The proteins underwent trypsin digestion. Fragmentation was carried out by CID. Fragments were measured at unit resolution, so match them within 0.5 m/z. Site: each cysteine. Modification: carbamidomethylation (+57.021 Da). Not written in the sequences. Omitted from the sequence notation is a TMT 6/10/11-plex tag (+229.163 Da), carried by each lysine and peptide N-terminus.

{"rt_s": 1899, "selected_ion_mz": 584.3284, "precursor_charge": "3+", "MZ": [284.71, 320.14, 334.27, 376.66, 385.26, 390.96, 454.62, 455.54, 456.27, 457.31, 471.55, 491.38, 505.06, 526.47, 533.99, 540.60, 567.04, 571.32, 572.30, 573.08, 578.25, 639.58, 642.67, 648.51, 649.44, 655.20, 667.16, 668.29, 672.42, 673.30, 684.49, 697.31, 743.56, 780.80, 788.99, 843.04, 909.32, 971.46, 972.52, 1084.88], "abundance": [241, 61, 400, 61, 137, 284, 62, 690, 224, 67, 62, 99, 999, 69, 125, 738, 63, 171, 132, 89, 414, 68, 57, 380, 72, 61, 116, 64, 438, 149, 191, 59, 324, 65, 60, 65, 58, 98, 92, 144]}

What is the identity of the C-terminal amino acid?
The residue is arginine (R).

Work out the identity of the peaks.
284.71 = b3++, 334.27 = b4++, 385.26 = y3, 390.96 = b5++, 455.54 = b6++, 456.27 = y4, 457.31 = y4 isotope, 505.06 = b7++, 533.99 = y10-H2O++, 540.60 = b8++, 571.32 = y5, 578.25 = precursor-H2O+++, 648.51 = b10++, 667.16 = b4, 668.29 = b4 isotope, 672.42 = y6, 673.30 = y6 isotope, 743.56 = y7, 788.99 = b13++, 909.32 = b6, 971.46 = y9

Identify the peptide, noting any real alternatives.
SHNVIEVATDAPLR (0.99)

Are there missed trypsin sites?
None were missed.

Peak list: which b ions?
b3, b4, b5, b6, b7, b8, b10 and b13.